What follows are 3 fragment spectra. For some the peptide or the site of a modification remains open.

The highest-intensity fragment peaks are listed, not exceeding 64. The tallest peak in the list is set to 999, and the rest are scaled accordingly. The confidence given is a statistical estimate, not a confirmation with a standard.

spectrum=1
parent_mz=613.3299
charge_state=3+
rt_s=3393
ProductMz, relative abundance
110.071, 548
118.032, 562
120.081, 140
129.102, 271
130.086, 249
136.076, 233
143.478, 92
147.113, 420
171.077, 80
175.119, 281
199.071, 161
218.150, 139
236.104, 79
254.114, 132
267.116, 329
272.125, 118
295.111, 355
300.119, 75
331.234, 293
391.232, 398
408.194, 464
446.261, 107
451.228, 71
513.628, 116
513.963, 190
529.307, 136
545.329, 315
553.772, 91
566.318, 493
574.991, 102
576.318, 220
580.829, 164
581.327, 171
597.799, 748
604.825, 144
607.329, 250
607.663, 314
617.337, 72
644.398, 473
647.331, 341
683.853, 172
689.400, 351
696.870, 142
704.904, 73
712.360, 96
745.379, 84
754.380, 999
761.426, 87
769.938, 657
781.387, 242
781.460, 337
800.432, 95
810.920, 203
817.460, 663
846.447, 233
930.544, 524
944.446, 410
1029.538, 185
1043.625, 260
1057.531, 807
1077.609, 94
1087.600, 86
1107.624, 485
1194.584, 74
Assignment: (+26)-DGTPIRDYIHVVDLAK, moderate, 75%
Ion assignments:
m/z 110.071: imm. H
m/z 129.102: y1-18
m/z 130.086: y1-17
m/z 136.076: imm. Y
m/z 147.113: y1
m/z 171.077: a2
m/z 199.071: b2
m/z 218.150: y2
m/z 272.125: a3
m/z 300.119: b3
m/z 331.234: y3
m/z 391.232: y7(2+)
m/z 446.261: y4
m/z 451.228: HVVD internal
m/z 513.628: y13(3+)
m/z 513.963: y13(3+) iso1
m/z 529.307: y9(2+)
m/z 545.329: y5
m/z 566.318: y15(3+)
m/z 597.799: b10(2+)
m/z 607.329: p-18(3+)
m/z 607.663: p-18(3+) iso1
m/z 644.398: y6
m/z 647.331: b11(2+)
m/z 696.870: b12(2+)
m/z 745.379: b13-18(2+)
m/z 754.380: b13(2+)
m/z 761.426: y13-17(2+)
m/z 769.938: y13(2+)
m/z 781.387: b7
m/z 781.460: y7
m/z 810.920: b14(2+)
m/z 846.447: b15(2+)
m/z 944.446: b8
m/z 1029.538: a9
m/z 1057.531: b9
m/z 1194.584: b10

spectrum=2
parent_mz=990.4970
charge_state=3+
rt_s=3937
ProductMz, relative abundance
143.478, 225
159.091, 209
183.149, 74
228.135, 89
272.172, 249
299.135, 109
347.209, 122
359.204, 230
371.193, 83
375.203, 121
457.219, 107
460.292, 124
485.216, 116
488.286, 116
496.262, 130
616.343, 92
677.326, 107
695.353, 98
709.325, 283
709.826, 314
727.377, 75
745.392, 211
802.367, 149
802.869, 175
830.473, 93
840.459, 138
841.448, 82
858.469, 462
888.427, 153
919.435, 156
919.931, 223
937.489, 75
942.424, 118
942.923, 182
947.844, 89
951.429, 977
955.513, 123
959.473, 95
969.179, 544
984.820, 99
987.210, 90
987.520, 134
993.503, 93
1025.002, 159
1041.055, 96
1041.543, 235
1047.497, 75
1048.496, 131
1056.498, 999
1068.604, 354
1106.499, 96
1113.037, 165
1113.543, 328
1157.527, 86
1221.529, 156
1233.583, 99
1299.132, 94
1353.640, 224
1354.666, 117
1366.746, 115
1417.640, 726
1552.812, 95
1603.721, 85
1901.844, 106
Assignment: no peptide assigned

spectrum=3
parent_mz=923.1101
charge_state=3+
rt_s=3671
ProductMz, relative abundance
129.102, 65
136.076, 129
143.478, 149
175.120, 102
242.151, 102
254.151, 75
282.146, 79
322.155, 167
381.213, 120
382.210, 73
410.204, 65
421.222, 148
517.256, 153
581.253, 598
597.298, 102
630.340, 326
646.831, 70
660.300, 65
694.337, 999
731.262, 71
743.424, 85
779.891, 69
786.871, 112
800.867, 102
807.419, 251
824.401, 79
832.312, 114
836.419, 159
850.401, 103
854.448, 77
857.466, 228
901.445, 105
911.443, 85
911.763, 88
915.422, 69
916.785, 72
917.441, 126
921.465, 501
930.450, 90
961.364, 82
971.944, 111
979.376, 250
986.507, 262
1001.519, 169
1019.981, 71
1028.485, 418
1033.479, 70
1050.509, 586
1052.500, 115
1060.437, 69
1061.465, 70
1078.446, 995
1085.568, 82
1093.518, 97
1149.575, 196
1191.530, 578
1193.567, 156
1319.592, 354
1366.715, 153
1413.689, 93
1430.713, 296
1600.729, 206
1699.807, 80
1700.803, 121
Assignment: unknown

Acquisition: The digestion used trypsin. Instrument for these spectra: Orbitrap Ascend.